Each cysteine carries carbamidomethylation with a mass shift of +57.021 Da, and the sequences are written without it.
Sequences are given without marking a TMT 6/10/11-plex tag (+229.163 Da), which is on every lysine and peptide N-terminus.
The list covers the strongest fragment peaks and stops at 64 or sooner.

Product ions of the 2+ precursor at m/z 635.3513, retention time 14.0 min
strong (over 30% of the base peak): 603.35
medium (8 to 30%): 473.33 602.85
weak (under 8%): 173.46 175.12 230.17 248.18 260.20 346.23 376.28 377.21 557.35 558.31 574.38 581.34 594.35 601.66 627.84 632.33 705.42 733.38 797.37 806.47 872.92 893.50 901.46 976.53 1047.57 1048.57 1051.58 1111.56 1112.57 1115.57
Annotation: y1 at 376.28, y2 at 473.33, y3 at 574.38, y4 at 705.42, y5 at 806.47, y6 at 893.50, b1 at 377.21, b5 at 797.37, y3-NH3 at 557.35, b4-CH4SO at 632.33, b5-CH4SO at 733.38, p-CH4SO²⁺ at 603.35, whole tag at 230.17
Rank 1: M[Oxidation]STMTPK (confidence 90%)
Modifications: oxidation on M1
Precursor mass error: +0.5 ppm
Backbone bonds with an ion: 6 of 6
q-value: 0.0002
Species: Homo sapiens
Neutral mass: 1268.688 Da
Residues whose order the peaks leave open: none

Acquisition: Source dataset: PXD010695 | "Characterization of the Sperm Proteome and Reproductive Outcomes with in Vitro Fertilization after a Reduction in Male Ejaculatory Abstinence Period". The sample originates from Homo sapiens. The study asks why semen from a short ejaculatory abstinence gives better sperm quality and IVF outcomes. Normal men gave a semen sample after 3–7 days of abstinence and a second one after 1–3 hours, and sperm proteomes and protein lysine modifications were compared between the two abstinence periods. Experimental condition: material: sperm from semen; clinical group: normal. Proteins were subjected to digestion with trypsin. Spectra from Orbitrap Fusion, fragmentation method HCD.